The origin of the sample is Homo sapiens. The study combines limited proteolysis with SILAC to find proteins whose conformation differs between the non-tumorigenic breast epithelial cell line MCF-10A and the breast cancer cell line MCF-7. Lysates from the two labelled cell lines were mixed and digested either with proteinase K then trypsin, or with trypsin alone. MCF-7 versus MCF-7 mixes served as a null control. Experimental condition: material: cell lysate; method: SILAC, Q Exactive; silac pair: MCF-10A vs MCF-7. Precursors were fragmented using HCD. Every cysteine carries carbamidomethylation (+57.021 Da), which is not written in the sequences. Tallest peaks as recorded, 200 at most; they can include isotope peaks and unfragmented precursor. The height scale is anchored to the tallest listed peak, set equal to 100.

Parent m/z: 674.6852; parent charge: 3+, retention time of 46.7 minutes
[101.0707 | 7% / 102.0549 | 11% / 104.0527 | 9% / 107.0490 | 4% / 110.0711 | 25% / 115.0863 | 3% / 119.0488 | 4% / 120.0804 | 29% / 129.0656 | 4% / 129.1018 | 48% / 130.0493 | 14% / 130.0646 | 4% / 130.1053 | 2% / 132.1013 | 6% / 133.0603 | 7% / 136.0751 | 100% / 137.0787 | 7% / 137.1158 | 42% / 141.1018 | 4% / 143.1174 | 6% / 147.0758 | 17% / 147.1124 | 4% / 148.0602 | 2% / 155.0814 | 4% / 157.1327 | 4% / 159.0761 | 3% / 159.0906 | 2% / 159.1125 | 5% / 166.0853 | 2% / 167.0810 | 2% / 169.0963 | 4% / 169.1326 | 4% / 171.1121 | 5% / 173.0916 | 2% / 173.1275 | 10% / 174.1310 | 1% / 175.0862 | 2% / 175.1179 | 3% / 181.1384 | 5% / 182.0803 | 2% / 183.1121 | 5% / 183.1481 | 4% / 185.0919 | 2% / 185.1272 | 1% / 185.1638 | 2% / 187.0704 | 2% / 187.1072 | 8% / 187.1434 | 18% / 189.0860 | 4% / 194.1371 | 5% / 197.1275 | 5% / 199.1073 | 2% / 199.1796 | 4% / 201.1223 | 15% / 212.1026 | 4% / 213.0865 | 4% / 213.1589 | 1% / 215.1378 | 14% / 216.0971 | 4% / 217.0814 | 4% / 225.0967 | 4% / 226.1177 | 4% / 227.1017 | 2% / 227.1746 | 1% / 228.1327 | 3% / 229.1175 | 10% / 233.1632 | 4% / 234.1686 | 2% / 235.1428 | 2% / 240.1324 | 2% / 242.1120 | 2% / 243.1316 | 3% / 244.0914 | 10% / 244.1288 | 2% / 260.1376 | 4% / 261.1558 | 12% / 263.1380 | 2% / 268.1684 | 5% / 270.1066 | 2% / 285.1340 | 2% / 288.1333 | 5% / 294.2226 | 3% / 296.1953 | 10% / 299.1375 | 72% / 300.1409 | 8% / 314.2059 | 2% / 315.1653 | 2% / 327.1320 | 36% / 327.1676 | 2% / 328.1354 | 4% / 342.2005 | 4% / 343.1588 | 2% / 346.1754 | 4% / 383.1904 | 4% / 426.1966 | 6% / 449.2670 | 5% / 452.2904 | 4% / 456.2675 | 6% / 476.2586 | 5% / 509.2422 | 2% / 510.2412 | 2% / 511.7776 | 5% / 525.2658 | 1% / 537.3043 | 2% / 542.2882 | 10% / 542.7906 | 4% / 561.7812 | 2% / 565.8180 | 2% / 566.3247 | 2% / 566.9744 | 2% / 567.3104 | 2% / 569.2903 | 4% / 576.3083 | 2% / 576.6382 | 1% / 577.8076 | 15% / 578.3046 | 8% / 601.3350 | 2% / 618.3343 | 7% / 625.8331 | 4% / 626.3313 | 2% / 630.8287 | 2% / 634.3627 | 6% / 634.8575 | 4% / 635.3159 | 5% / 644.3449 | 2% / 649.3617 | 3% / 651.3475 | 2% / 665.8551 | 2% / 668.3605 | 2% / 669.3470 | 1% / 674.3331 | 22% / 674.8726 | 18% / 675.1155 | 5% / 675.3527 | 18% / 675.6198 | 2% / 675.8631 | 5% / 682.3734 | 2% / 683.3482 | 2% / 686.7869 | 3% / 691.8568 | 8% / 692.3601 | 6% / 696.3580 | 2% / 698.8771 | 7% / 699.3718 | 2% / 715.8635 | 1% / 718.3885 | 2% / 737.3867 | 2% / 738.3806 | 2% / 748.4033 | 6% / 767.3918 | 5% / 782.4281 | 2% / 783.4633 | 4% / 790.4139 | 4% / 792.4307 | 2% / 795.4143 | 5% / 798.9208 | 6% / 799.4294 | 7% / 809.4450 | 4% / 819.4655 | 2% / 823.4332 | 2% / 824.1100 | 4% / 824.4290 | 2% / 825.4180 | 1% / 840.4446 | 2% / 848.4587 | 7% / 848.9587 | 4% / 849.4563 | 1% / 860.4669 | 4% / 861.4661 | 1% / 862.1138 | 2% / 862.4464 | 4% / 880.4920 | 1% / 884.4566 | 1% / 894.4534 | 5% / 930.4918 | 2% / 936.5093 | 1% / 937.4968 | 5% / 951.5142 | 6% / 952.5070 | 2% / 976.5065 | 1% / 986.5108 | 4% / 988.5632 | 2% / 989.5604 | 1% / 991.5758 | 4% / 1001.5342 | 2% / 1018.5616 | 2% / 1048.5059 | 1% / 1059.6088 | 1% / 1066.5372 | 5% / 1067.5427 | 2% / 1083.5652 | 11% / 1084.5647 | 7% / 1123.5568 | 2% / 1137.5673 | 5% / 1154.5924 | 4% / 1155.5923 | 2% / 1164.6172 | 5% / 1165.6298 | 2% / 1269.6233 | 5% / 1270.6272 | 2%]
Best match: YYVTIIDAPGHRDFIKN
Assignment confidence: 99%
Other contenders: none found
Chemical formula: C94H140N24O26 | Theoretical neutral mass: 2021.0371 Da | Explained intensity: 49% | Order not shown by the fragments: G10-H11, R12-I15
Fragment annotation:
110.07 H immonium
120.08 F immonium
133.06 y(1)
136.08 Y immonium
137.08 Y immonium+i
141.10 int. AP-28
155.08 int. PG
159.08 int. DA-28
169.10 int. AP
173.13 int. VT-28
174.13 int. VT-28+i
183.11 int. VT-18
187.07 int. DA
187.14 int. TI-28
197.13 int. TI-18
199.18 int. II-28
201.12 int. VT
215.14 int. TI
226.12 int. APG
227.17 int. II
229.12 int. ID
235.14 int. YV-28
244.13 y(2)-17
261.16 y(2)
263.14 int. YV
296.20 int. VTI-18
299.14 a(2)
300.14 a(2)+i
314.21 int. VTI
327.13 b(2)
328.14 b(2)+i
342.20 int. IID
426.20 b(3)
509.24 b(4)-18
542.29 y(9)^2
542.79 y(9)^2+i
569.29 y(10)-17^2
577.81 y(10)^2
578.30 y(10)^2+i
635.32 y(11)^2
683.35 y(12)-17^2
691.86 y(12)^2
692.36 y(12)^2+i
748.40 y(13)^2
790.41 y(14)-17^2
792.43 y(6)
798.92 y(14)^2
799.43 y(14)^2+i
848.46 y(15)^2
848.96 y(15)^2+i
849.46 y(15)^2+2i
986.51 y(8)
1066.54 y(9)-17
1067.54 y(9)-17+i
1083.57 y(9)
1084.56 y(9)+i
1137.57 y(10)-17
1154.59 y(10)
1155.59 y(10)+i
1269.62 y(11)
1270.63 y(11)+i